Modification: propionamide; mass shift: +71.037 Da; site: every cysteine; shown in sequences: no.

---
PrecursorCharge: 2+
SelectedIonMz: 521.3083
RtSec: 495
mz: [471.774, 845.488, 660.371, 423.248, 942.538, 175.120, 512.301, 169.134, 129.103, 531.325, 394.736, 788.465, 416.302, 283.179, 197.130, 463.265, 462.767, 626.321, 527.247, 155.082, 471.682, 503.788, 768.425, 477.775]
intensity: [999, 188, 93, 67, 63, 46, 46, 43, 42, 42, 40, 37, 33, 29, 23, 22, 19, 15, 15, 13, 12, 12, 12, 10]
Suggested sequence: VPGKEDIKR
Chance of being right: 99%
Elemental formula: C45H80N14O14 | Monoisotopic mass: 1040.5978 Da | Bonds covered: 7 of 8 | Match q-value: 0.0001 | Protein match: Thioredoxin family protein (GFC01_01020, A0A6N7IMN0) | Position in protein: 65-73
Marked peaks: 471.774 (y8++), 845.488 (y7+), 660.371 (y5+), 423.248 (y7++), 942.538 (y8+), 175.120 (y1+), 512.301 (precursor-H2O++), 169.134 (a2+), 531.325 (y4+), 394.736 (y6++), 788.465 (y6+), 416.302 (y3+), 283.179 (PGK internal), 197.130 (b2+), 463.265 (y8-NH3++), 462.767 (y8-H2O++), 626.321 (b6+), 527.247 (PGKED internal), 155.082 (PG internal)

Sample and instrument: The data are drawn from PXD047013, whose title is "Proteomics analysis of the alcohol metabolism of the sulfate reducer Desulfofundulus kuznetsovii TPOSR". organism=Desulfofundulus sp. TPOSR. Sample details: strain: TPOSR (DSM 110707); genome: GCF_011393055.1; material: cells; treatment: lactate (20 mM) as electron donor; time: mid-exponential phase. Digestion of the proteins employed trypsin. Precursors were fragmented using HCD; instrument: Orbitrap Exploris 480.